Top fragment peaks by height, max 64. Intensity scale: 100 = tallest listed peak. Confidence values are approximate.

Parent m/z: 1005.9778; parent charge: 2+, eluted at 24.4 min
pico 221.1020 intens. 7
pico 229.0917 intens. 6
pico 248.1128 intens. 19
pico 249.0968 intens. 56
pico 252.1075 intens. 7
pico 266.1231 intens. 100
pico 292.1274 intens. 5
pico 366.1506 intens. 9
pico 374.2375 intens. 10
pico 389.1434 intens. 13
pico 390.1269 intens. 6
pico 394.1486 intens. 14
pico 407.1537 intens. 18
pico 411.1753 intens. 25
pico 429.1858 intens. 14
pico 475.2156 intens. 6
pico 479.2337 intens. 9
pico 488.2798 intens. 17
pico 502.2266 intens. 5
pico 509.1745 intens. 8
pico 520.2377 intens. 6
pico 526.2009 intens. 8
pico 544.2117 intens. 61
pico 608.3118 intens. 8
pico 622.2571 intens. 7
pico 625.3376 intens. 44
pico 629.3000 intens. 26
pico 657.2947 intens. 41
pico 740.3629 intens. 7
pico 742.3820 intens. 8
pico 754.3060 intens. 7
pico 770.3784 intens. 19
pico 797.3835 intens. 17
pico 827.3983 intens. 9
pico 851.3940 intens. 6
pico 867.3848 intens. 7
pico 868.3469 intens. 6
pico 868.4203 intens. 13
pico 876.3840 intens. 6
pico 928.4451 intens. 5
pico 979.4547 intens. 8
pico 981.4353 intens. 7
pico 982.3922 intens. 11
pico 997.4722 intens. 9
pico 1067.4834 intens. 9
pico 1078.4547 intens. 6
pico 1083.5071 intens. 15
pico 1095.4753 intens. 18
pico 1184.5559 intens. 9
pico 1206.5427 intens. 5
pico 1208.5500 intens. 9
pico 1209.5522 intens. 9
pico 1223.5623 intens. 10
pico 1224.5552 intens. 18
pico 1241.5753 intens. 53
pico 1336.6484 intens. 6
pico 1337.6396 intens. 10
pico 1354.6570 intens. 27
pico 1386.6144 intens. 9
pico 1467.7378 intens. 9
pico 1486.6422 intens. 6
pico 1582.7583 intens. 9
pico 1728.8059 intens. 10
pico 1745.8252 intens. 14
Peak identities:
m/z 374.2375: y3
m/z 488.2798: y4
m/z 625.3376: y5
m/z 740.3629: y6
m/z 797.3835: y7
m/z 868.4203: y8
m/z 1083.5071: y10
m/z 1184.5559: y11
m/z 1241.5753: y12
m/z 1354.6570: y13
m/z 1467.7378: y14
m/z 1582.7583: y15
m/z 1745.8252: y16
m/z 266.1231: b2
m/z 429.1858: b3
m/z 544.2117: b4
m/z 657.2947: b5
m/z 770.3784: b6
m/z 827.3983: b7
m/z 928.4451: b8
m/z 1386.6144: b13
m/z 876.3840: b16++
m/z 608.3118: y5-NH3
m/z 851.3940: y8-NH3
m/z 979.4547: y9-NH3
m/z 1223.5623: y12-H2O
m/z 1224.5552: y12-NH3
m/z 1336.6484: y13-H2O
m/z 1337.6396: y13-NH3
m/z 1728.8059: y16-NH3
m/z 248.1128: b2-H2O
m/z 249.0968: b2-NH3
m/z 411.1753: b3-H2O
m/z 526.2009: b4-H2O
m/z 867.3848: b16-H2O++
m/z 629.3000: a5
m/z 742.3820: a6
m/z 997.4722: p-NH3++
m/z 229.0917: int(NN)
m/z 252.1075: int(HN)
m/z 292.1274: int(QY)
m/z 366.1506: int(HNN)
m/z 407.1537: int(QYD)
m/z 479.2337: int(HNNI)
m/z 520.2377: int(QYDI)
Sequence: HQYDIIGTSQAGDHNNIK - firm
Mods: none
Calculated mass: 2009.9555 Da
Precursor error: -7.2 ppm
Share of listed intensity explained: 83%
Bonds covered: 14 of 17
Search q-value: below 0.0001
Source protein: Molybdopterin molybdenumtransferase (Fjoh_4644, A5FAX6)
Position in protein: 62-79
Protein's organism: Flavobacterium johnsoniae
Neutral mass: 2009.941 Da
Order taken from the database: H1-Q2, S9-Q10, I17-K18

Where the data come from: The sample originates from Flavobacterium johnsoniae UW101. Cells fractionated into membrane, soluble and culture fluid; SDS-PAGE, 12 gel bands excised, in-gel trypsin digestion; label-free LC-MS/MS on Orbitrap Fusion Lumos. The peptides come from proteins digested with trypsin. The peptides were measured on Orbitrap Fusion Lumos.